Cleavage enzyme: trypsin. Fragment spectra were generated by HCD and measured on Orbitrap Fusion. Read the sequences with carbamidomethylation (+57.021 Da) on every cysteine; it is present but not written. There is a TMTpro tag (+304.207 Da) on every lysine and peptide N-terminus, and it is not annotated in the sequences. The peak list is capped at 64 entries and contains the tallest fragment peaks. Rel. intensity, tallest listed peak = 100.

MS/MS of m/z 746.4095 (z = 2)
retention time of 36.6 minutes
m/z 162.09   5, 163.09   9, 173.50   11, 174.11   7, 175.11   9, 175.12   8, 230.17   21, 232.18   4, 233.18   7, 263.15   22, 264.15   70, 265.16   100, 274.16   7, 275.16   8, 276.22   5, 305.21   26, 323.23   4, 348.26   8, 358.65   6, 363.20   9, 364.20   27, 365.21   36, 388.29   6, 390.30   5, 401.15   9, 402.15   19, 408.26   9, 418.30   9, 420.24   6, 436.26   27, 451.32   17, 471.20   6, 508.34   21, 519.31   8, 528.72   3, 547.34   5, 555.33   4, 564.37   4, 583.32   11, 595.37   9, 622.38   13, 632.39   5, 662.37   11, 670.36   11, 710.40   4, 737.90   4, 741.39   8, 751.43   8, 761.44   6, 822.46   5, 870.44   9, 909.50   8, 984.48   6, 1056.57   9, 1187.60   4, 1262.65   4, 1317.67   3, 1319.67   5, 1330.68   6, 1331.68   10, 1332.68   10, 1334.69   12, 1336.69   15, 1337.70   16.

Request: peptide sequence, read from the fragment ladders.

Charge 2+ and m/z 746.4095 put the neutral mass of the precursor at 1490.804 Da.

y ions: C-terminus first, starting mass water plus a proton (19.018):
y1 451.32: +432.30 = K(+304.21)
y2 508.34: +57.02 = G
y3 622.38: +114.04 = N
y4 751.43: +129.05 = E
y5 822.46: +71.03 = A
y6 909.50: +87.04 = S
y7 1056.57: +147.07 = F
Last y -> MH+ (whole peptide): 435.24 = M with the terminal +304.21

Beginning at a proton (1.007), read the b ions from the N-terminus:
b1 436.26: +435.25 = M with the terminal +304.21
b2 583.32: +147.06 = F
b3 670.36: +87.04 = S
b4 741.39: +71.03 = A
b5 870.44: +129.05 = E
b6 984.48: +114.04 = N
From the last b ion up to MH+ less water: 489.32 = tentatively G + K(+304.21), order unknown

MFSAENGK matches; calculated mass 1490.805 Da.

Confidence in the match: confident, 99%
Identified fragments: 305.21 is whole tag, 408.26 is a1, 436.26 is b1, 451.32 is y1, 508.34 is y2, 555.33 is a2, 583.32 is b2, 622.38 is y3, 670.36 is b3, 737.90 is p-NH3²⁺, 741.39 is b4, 751.43 is y4, 822.46 is y5, 870.44 is b5, 909.50 is y6, 984.48 is b6, 1056.57 is y7